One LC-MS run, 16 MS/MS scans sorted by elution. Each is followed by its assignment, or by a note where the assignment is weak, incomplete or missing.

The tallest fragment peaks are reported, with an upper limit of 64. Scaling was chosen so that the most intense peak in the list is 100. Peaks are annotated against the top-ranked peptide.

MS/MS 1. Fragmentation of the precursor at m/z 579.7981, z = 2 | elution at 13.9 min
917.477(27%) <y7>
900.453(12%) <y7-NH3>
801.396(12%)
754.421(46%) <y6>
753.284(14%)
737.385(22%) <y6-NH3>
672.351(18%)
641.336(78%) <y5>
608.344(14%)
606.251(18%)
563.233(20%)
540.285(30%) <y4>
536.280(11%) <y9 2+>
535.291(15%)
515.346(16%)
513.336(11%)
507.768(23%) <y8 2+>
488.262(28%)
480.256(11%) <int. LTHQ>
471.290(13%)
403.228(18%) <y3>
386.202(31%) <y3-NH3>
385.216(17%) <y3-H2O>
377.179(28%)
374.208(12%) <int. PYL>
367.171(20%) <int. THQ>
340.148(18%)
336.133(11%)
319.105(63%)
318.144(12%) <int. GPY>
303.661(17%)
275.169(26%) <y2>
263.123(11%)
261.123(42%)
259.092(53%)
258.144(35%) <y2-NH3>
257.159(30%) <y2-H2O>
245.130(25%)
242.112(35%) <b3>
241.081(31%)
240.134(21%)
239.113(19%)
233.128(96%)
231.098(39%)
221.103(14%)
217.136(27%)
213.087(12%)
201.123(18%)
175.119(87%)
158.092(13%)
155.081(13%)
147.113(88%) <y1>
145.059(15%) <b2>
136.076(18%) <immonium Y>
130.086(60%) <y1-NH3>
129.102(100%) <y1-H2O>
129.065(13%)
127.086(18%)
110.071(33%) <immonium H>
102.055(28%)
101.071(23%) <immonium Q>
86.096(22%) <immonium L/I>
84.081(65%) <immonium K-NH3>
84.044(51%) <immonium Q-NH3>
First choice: SGPYLTHQQK (prob. 99%)

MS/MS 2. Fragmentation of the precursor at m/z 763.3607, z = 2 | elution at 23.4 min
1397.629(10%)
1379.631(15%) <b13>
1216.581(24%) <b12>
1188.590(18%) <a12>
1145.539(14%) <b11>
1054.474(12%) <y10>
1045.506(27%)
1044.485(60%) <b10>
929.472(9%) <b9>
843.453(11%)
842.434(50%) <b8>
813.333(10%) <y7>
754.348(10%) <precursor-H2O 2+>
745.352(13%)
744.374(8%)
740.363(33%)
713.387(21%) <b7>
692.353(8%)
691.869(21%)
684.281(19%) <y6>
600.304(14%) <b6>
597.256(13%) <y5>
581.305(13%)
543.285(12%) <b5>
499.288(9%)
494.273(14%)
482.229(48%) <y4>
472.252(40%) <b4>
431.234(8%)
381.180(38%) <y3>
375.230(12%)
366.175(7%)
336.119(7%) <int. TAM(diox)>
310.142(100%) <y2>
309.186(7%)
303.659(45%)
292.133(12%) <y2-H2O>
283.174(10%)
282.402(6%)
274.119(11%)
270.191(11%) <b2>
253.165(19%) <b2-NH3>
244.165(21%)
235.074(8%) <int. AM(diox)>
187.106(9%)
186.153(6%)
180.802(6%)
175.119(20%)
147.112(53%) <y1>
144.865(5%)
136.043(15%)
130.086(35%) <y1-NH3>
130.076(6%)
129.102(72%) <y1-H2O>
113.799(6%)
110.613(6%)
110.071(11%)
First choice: LRSDAGLESDTAM(diox)K (prob. 90%)

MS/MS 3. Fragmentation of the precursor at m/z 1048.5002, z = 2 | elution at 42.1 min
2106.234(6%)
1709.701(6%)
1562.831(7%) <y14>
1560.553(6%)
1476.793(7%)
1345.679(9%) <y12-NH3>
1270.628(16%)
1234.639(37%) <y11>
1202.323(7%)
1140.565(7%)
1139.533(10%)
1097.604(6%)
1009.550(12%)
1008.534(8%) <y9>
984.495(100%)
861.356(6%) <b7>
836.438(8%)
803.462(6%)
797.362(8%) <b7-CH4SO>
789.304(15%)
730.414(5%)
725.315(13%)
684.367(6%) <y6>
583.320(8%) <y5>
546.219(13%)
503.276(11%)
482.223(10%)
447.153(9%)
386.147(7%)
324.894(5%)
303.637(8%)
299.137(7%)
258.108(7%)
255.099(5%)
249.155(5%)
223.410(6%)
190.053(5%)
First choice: M(ox)PC(cam)QSLQPEPINTPTHTK isolated at M+1 (prob. 90%)

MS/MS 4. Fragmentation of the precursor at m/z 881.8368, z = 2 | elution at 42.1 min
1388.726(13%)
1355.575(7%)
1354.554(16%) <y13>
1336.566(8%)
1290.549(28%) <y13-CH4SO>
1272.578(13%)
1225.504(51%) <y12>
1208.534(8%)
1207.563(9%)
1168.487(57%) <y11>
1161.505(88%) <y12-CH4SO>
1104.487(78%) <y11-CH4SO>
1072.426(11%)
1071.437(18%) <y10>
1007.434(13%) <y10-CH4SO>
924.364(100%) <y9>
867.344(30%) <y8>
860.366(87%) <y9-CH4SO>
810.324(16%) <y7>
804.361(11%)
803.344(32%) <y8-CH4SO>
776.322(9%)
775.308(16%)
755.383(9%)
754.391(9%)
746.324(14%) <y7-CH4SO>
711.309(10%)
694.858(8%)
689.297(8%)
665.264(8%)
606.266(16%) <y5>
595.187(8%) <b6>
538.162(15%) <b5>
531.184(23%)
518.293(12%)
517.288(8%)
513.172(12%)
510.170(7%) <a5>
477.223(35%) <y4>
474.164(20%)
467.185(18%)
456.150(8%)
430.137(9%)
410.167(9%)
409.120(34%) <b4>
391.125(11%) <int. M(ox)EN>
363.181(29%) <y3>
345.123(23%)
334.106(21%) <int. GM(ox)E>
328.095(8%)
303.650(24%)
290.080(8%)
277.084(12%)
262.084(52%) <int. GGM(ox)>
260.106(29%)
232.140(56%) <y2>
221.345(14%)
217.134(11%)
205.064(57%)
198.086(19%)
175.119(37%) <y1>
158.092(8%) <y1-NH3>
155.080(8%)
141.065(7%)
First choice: MGGM(diox)EGPFGGGM(ox)ENMGR (prob. 75%); else M(diox)GGMEGPFGGGM(ox)ENMGR (prob. 15%)
Localization is not certain.

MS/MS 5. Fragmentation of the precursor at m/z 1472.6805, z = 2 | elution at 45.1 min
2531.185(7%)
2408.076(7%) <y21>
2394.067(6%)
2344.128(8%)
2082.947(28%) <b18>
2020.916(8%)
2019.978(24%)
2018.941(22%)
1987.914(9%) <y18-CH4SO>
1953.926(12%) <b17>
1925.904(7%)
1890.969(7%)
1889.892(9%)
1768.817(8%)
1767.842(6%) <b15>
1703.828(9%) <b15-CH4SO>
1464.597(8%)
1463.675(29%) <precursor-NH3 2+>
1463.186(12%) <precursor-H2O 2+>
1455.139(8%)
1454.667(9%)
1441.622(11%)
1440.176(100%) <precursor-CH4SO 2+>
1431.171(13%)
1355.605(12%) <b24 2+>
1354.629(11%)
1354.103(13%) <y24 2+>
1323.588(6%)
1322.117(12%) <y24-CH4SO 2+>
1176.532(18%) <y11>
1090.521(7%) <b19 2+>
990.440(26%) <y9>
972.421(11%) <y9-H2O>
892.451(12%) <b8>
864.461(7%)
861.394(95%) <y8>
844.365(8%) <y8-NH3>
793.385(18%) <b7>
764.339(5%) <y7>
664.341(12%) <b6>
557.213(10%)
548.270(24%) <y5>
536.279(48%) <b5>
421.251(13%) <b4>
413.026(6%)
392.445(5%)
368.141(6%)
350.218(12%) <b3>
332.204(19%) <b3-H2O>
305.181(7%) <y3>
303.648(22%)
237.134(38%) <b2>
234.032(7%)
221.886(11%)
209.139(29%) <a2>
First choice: HVIADQEVM(ox)ETNRVESVEPSENEASK isolated at M+1 (prob. 99%)

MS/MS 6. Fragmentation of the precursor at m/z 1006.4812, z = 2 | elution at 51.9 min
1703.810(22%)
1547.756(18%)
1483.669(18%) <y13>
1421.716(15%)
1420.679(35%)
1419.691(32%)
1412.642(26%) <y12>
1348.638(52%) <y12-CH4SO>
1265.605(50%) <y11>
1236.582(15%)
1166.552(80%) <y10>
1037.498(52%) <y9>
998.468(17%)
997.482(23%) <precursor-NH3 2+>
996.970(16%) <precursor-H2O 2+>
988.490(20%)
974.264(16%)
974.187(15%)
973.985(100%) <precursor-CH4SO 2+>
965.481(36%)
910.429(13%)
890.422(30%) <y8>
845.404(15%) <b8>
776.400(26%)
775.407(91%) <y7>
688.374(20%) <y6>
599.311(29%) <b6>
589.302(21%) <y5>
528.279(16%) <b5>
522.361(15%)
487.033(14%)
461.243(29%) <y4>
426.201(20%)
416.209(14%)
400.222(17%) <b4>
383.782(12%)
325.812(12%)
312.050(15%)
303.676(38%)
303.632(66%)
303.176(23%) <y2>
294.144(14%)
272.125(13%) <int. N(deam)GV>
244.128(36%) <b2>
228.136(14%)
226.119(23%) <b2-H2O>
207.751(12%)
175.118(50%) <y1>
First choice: KN(deam)GVQAM(ox)VEFDSVQSAQR isolated at M+1 (prob. 90%)

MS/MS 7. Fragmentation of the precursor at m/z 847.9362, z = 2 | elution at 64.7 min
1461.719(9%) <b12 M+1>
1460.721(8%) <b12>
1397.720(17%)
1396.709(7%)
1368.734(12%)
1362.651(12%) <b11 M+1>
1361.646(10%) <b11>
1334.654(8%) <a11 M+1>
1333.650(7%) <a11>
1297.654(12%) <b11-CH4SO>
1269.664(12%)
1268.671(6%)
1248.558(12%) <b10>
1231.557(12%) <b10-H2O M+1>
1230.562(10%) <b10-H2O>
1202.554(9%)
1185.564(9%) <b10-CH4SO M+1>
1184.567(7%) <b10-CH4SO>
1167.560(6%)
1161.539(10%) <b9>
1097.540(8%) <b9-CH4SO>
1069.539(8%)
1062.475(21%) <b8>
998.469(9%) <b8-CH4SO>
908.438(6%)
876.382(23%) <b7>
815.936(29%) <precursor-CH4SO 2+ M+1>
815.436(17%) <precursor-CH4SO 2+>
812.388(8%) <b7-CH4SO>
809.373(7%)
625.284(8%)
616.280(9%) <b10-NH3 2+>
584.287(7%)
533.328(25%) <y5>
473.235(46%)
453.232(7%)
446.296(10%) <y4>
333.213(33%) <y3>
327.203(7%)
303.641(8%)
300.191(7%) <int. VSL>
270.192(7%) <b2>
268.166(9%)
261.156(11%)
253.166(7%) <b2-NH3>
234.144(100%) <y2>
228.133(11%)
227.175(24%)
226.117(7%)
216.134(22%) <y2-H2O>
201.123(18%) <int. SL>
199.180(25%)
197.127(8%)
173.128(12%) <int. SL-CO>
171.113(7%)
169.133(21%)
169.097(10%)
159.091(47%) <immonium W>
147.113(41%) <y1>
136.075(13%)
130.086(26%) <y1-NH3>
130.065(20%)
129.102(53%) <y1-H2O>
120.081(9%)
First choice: LREM(ox)ESNWVSLVSK isolated at M+1 (prob. 99%)

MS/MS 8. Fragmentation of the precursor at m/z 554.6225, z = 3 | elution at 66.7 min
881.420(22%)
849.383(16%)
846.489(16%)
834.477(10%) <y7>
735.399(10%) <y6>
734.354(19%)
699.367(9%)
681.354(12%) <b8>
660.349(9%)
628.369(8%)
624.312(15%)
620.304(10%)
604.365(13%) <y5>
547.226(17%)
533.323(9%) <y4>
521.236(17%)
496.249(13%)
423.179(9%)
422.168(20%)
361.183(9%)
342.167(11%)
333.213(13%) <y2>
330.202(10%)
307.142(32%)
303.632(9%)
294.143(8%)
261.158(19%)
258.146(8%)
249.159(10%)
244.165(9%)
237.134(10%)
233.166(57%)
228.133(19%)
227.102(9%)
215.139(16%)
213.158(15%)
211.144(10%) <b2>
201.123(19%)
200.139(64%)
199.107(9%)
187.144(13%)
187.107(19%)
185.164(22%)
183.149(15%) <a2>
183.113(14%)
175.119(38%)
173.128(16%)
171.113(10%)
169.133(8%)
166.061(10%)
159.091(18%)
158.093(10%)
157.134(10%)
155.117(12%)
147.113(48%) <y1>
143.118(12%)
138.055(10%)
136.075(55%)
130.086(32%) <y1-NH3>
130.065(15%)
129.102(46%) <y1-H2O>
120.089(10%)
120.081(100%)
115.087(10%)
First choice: LPAAGVGDM(ox)VMATVK(cm)K (prob. 40%)

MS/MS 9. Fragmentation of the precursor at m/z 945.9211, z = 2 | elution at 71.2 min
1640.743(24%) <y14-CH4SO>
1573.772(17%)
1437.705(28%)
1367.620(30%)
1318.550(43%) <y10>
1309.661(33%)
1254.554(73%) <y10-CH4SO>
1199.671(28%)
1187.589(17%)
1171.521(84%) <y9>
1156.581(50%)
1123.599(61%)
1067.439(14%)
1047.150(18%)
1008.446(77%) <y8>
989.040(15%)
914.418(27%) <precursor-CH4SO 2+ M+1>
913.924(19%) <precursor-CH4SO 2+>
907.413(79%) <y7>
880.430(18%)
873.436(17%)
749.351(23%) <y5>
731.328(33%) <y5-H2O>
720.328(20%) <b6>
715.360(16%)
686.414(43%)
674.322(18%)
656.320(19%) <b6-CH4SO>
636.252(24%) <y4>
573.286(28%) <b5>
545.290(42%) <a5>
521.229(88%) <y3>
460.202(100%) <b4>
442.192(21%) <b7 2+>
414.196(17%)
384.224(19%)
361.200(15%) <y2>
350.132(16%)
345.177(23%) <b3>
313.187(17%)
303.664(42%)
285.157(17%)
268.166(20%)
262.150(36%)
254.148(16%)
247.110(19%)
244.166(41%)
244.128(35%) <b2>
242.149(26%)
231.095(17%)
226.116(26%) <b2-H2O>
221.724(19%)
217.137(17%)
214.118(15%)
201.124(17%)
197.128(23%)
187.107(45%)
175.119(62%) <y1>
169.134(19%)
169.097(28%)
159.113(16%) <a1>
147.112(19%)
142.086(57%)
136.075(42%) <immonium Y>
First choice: K(cm)GTDIM(ox)YTGTLDC(cam)WR (prob. 75%)

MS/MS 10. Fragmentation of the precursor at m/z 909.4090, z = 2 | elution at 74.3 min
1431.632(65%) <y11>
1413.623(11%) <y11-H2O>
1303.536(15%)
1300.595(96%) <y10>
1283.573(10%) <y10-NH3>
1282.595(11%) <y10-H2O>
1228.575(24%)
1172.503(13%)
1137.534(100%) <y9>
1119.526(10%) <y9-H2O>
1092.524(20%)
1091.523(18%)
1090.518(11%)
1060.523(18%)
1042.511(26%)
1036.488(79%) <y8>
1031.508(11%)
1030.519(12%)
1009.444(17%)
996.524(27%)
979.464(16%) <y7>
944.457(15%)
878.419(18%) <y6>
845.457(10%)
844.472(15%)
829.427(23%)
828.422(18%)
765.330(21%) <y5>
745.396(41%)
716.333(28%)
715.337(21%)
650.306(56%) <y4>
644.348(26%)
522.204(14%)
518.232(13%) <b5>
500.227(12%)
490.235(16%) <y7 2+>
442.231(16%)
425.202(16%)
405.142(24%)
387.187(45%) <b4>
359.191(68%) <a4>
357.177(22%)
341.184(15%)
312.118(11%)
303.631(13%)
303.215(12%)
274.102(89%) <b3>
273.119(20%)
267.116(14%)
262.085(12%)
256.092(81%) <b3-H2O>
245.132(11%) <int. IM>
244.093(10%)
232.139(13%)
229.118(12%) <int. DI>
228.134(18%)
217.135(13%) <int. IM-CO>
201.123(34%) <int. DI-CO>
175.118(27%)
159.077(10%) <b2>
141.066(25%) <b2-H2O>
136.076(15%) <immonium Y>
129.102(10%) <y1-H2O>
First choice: GTDIMYTGTLDC(cam)WR(cit)K (prob. 30%)

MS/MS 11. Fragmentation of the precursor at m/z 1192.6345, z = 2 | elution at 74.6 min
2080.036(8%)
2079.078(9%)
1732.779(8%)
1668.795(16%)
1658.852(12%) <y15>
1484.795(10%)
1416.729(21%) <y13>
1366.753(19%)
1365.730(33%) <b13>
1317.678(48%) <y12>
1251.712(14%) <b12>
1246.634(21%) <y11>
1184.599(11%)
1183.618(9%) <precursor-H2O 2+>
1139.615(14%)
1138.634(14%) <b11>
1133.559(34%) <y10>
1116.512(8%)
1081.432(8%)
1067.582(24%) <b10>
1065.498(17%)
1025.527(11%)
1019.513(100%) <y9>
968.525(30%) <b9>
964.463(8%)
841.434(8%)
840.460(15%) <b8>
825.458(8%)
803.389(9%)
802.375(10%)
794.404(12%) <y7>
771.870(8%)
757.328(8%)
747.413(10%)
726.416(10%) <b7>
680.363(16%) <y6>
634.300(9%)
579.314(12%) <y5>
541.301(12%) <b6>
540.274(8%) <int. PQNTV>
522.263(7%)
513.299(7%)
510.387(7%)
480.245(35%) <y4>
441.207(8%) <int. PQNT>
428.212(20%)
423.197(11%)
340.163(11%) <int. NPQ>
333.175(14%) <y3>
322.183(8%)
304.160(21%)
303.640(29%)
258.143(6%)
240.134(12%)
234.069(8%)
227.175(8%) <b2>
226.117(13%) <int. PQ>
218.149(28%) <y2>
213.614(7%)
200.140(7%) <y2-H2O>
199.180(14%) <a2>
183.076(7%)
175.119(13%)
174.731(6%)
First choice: LIGDAAK(cam)NQVALNPQNTVFDAK (prob. 75%)

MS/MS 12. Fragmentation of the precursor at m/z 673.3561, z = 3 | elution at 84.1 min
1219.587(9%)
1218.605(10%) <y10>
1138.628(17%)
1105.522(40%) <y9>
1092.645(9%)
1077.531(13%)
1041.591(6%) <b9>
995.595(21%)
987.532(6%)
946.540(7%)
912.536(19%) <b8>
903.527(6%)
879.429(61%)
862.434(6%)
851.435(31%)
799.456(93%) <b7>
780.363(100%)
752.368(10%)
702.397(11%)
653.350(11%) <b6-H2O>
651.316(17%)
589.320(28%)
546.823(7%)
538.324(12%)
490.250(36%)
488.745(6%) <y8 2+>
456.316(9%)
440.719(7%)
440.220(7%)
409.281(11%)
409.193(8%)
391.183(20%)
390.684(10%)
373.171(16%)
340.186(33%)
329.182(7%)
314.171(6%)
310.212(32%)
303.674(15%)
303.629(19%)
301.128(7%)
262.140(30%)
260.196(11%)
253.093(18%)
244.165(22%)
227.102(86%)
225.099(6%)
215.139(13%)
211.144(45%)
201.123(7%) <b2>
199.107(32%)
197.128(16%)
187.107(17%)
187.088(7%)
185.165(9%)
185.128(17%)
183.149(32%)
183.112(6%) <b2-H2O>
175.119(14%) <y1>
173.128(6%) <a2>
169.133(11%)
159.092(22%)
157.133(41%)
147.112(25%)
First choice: SIDELLKLEDQMDAKIR isolated at M+1 (prob. 35%)

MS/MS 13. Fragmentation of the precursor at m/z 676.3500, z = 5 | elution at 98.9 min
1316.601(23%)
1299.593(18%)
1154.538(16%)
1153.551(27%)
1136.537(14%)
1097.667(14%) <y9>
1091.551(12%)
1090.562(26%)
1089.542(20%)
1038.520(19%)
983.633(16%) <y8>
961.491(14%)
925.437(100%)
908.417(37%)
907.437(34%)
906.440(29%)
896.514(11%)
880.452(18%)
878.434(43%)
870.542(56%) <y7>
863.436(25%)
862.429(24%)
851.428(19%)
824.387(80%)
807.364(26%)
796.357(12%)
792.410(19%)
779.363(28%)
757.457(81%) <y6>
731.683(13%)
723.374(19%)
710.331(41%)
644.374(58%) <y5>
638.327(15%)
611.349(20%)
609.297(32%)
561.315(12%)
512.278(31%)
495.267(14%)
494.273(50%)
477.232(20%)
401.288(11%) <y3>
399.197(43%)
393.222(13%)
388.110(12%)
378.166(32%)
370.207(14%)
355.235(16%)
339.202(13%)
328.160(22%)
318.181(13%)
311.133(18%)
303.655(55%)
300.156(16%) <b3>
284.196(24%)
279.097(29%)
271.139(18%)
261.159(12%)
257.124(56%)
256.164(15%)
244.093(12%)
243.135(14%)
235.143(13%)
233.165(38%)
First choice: AEVFN(deam)ALDDDREPRPSLSHENLLINELIR isolated at M+1 (prob. 50%); else AEVFNALDDDREPRPSLSHENLLINELIR isolated at M+2 (prob. 35%)
Either deamidation, or the instrument picked a heavier isotope.

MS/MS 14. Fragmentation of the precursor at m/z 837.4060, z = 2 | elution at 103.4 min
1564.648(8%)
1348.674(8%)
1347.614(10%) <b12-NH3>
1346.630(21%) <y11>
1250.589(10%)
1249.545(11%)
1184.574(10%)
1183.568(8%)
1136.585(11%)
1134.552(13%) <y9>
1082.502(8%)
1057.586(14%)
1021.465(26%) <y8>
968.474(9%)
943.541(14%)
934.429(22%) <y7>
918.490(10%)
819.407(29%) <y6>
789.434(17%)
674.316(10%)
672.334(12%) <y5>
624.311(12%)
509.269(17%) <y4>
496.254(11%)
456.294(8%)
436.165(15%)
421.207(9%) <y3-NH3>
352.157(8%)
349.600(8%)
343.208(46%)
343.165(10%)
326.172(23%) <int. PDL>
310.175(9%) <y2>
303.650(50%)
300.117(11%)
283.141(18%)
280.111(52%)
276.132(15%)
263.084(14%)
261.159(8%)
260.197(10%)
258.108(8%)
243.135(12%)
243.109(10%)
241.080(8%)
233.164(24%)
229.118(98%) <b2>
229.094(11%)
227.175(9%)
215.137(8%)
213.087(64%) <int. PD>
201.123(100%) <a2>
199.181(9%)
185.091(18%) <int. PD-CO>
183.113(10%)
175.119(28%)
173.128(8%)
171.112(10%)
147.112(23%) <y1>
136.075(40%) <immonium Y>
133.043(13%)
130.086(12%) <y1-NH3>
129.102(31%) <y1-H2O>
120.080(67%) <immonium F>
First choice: DLVPDLSN(deam)FYAQYK (prob. 99%)

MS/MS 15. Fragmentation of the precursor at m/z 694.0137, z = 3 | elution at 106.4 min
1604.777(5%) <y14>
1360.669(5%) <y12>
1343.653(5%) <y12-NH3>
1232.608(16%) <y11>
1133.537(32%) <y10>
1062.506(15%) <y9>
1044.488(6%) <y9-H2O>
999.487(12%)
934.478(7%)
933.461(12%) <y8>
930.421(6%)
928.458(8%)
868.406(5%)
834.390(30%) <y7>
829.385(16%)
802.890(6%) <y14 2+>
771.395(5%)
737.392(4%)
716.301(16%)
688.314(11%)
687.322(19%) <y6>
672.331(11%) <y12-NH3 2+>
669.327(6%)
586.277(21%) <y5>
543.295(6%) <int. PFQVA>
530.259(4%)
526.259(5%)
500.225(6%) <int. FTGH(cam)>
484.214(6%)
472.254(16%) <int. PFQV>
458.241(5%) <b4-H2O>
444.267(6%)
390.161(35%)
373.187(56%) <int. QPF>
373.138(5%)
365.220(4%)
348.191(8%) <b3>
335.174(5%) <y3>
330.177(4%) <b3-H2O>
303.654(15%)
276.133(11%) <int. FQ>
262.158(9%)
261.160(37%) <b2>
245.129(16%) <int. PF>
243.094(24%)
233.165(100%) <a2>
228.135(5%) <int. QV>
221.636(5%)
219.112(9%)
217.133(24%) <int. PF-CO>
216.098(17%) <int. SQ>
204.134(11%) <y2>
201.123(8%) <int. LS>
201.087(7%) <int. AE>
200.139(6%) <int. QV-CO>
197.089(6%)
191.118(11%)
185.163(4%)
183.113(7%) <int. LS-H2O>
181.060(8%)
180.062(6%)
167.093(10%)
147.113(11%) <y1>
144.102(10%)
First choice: FLSQPFQVAEVFTGH(cam)MGK (prob. 75%)

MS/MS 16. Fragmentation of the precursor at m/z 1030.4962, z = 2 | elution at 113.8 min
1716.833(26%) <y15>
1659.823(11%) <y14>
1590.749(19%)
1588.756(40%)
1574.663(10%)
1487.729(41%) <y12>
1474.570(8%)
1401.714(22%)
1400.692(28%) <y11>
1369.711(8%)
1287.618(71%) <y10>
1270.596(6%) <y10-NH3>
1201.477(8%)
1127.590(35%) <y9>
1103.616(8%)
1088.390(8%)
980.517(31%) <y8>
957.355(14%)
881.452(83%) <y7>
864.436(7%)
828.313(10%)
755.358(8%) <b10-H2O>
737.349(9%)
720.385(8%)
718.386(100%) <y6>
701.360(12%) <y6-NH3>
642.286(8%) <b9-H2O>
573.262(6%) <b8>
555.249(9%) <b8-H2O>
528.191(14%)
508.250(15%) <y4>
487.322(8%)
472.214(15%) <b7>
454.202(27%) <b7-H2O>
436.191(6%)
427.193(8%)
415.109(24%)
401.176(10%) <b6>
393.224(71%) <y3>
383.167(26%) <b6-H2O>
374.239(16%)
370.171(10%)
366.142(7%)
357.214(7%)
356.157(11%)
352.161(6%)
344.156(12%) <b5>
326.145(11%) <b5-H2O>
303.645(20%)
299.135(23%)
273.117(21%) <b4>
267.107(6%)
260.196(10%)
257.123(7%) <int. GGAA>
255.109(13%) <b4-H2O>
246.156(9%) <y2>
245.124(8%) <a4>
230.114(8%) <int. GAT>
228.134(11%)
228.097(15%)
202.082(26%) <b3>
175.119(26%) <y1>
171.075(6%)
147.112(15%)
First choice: SGGAAGATSLC(cam)FVYPLDFAR (prob. 99%)

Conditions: Species listed for the study: Caenorhabditis elegans and Homo sapiens. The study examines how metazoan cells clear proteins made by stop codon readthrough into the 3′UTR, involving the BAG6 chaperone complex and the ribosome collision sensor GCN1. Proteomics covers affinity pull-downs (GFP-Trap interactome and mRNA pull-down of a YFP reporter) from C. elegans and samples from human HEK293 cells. The digesting enzyme was trypsin. Instrument and fragmentation method: Q Exactive HF, HCD.